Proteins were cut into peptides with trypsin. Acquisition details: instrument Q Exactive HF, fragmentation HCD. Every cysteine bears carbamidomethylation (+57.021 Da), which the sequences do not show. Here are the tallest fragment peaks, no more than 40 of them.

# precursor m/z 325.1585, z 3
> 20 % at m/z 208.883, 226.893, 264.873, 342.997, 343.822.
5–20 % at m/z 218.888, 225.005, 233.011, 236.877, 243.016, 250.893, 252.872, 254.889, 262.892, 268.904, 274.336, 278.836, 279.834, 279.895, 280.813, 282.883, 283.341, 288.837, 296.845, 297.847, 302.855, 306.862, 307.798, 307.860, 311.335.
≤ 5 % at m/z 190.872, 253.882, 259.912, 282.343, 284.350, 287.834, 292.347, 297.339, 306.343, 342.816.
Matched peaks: none
Candidate: RHDM[Oxidation]GSVR (confidence 60%)
Measured neutral mass: 972.454 Da